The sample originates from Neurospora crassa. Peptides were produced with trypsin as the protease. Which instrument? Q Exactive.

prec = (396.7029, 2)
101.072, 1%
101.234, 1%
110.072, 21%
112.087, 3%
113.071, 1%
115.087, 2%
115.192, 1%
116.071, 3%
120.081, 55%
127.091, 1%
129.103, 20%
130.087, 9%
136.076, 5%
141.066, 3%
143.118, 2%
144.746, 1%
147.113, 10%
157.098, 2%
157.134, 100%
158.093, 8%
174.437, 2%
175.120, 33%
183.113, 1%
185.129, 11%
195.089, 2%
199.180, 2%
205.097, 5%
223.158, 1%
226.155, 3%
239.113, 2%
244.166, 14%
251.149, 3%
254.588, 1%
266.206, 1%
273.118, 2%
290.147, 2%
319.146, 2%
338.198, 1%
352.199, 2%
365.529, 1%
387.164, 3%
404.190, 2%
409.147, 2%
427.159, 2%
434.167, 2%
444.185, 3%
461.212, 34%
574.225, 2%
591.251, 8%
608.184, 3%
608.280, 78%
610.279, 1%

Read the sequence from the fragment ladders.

Given a precursor m/z of 396.7029 and a charge of 2+, the neutral mass equals 791.391 Da.

For the y series, read from the C-terminus and start from water plus a proton (19.018):
y1 175.120: +156.102 = R
y2 290.147: +115.027 = D
y3 404.190: +114.043 = N
y4 461.212: +57.022 = G
y5 608.280: +147.068 = F
Gap from the last y ion to MH+: 184.12 = a mass that would fit A + L/I

From these steps alone: {184.12}FGNDR.

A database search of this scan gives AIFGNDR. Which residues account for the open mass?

184.12: AI, 184.121 by calculation
Its calculated mass is 791.393 Da, and the precursor gives 791.391.

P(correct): 99%
Fragment matches:
ion	m/z
y1 +R	175.120
y2 +D	290.147
y3 +N	404.190
y4 +G	461.212
y5 +F	608.280
b2 +AI	185.129
y1-NH3	158.093
y2-NH3	273.118
y3-NH3	387.164
y4-NH3	444.185
y5-NH3	591.251
a2	157.134
int FG	205.097
int FGND	434.167
imm R-NH3	112.087
imm F	120.081